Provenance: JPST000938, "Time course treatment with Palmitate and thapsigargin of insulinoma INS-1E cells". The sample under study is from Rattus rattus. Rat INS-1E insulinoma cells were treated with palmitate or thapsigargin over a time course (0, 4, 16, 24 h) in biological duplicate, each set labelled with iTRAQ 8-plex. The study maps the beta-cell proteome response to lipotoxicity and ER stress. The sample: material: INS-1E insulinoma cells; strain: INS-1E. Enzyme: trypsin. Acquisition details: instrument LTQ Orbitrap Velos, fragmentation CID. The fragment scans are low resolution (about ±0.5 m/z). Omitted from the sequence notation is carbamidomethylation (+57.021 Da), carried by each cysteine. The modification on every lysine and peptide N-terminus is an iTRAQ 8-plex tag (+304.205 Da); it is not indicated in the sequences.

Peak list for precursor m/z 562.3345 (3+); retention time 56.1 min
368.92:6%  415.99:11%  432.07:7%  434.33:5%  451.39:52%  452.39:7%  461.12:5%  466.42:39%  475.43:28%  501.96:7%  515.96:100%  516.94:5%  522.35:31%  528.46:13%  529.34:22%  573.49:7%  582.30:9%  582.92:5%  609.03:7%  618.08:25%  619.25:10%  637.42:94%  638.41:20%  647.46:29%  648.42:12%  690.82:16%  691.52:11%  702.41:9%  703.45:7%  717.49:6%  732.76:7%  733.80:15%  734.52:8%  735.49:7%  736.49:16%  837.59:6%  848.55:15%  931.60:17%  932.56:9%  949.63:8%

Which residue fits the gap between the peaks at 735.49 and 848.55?
The difference is 113.06, which corresponds to leucine or isoleucine (L/I), residue mass 113.08.

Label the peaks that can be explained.
y4++ 368.92, b5-H2O++ 415.99, b1+ 434.33, y1+ 451.39, y1+ 13C 452.39, b6-H2O++ 466.42, b6++ 475.43, b7-H2O++ 515.96, y2+ 522.35, b8-H2O++ 573.49, b8++ 582.30, b9-H2O++ 609.03, b9++ 618.08, y3+ 637.42, y3+ 13C 638.41, b4-H2O+ 717.49, b4+ 735.49, y4+ 736.49, y5+ 837.59, b5+ 848.55, b6-H2O+ 931.60, b6-H2O+ 13C 932.56, b6+ 949.63

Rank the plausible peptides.
ETLSLTVDAK 0.99

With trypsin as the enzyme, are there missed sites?
Missed cleavages: none.

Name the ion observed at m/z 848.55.
m/z 848.55 is due to b5+, that is, the first 5 residues (ETLSL), charge 1+.

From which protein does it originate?
Protein phosphatase 6, regulatory subunit 3 (Ppp6r3, A0ABK0LZ23, Rattus norvegicus), residues 800 to 809; number of other genes with the same peptide: 1.